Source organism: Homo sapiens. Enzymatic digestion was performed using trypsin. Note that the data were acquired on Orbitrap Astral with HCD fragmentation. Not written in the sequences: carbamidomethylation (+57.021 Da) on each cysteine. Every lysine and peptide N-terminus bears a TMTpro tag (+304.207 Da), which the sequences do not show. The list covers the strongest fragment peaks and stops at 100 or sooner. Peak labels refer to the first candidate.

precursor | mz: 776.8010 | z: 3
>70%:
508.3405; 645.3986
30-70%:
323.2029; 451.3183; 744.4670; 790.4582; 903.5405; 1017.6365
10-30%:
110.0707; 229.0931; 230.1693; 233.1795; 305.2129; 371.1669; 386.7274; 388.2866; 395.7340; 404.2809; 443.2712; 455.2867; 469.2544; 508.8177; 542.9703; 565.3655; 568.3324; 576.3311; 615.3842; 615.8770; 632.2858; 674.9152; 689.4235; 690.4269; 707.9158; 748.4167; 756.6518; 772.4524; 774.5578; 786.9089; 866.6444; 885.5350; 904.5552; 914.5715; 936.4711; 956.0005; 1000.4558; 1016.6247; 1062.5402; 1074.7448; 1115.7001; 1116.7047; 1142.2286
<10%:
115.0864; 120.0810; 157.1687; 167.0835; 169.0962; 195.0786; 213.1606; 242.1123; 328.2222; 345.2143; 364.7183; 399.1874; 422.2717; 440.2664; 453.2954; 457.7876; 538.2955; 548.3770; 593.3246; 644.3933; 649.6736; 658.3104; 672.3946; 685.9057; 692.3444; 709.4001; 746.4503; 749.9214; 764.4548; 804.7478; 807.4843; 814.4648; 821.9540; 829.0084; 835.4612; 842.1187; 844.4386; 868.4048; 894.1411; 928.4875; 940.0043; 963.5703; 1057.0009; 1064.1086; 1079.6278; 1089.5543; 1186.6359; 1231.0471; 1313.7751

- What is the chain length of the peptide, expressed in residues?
  17 residues long.

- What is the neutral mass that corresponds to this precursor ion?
  A neutral mass of 2327.381 Da follows from (m/z − 1.00728) × 3.

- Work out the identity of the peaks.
  y(3) 645.3986; y(2) 508.3405; b(5) 790.4582; y(3)²⁺ 323.2029; y(1) 451.3183; b(6) 903.5405; y(4) 744.4670; imm H 110.0707; b(3) 576.3311; b(7) 1016.6247; b(1) 404.2809; cleaved tag 305.2129; b(8) iso1 1116.7047; b(6)-H2O 885.5350; internal NNAA 371.1669; b(5)-H2O 772.4524; y(6) 914.5715; b(8) 1115.7001; b(4) 689.4235; internal ITI 328.2222; y(5)²⁺ 422.2717; y(6)²⁺ 457.7876

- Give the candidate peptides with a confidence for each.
  VGDITILVNNAAVVHGK
How sure: 99%

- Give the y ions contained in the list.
  y1, y2, y3, y4, y5 and y6.

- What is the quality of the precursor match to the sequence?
  Expected m/z 776.8013; deviation -0.4 ppm.

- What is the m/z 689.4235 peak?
  The ion b(4) gives the peak at m/z 689.4235; it corresponds to the first 4 residues (VGDI), charge 1+.